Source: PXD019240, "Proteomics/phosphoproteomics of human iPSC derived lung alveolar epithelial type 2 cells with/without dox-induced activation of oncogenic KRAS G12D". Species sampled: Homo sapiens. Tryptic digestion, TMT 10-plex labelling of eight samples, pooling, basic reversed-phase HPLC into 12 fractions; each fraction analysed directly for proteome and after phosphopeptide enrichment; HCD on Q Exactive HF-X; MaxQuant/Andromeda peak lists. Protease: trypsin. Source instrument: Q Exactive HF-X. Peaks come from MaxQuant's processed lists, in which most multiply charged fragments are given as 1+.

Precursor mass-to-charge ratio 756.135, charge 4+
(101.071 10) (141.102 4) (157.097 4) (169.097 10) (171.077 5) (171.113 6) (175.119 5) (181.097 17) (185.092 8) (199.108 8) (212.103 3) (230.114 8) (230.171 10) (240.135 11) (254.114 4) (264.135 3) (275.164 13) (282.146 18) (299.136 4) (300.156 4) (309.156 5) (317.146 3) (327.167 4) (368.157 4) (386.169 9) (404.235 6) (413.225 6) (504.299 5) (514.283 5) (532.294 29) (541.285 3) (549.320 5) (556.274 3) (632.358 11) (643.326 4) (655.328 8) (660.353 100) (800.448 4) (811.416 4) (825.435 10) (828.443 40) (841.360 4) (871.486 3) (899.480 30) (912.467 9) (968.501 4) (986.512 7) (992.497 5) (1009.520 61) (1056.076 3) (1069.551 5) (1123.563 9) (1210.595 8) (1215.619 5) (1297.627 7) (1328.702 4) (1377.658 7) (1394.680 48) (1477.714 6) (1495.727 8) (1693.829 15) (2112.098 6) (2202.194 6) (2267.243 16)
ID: [TMT6plex]-SSQQPAASTQLPTTPSSNPSGLNQHTR - almost certain, 99%
Share of listed intensity explained: 90%
Bonds covered: 20 of 26
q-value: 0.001
From protein: Peptide-N(4)-(N-acetyl-beta-glucosaminyl)asparagine amidase (NGLY1, Q96IV0)
Residues: 124-150
Protein's organism: Homo sapiens
Observed mass: 3020.511 Da
Explained peaks: 660.353 (b4); 1009.520 (y9); 1394.680 (y13); 828.443 (b6); 899.480 (b7); 532.294 (b3); 282.146 (PTT-H2O internal); 181.097 (y4^3+); 1693.829 (y16); 632.358 (a4); 240.135 (PAA internal); 169.097 (PA internal); 230.171 (cleaved tag); 101.071 (immonium Q); 825.435 (y7); 1123.563 (y10); 912.467 (y8); 386.169 (PSSN internal); 1495.727 (y14); 185.092 (PS internal); 1210.595 (y11); 230.114 (TQ internal); 199.108 (PT internal); 655.328 (y5); 1297.627 (y12); 1377.658 (y13-NH3); 986.512 (b8); 171.113 (GL internal); 404.235 (b2); 413.225 (y3); 1477.714 (y14-H2O); 514.283 (b3-H2O); 992.497 (y9-NH3); 1069.551 (b9-H2O); 504.299 (a3); 175.119 (y1); 1215.619 (b10); 141.102 (PA-CO internal); 811.416 (b6-NH3); 299.136 (SNP internal); 800.448 (a6); 327.167 (PAAS internal); 1328.702 (b11); 643.326 (b4-NH3); 300.156 (PTT internal); 968.501 (b8-H2O); 157.097 (PS-CO internal); 317.146 (STQ internal); 556.274 (PAASTQ internal); 212.103 (NP internal); 541.285 (y4); 871.486 (a7)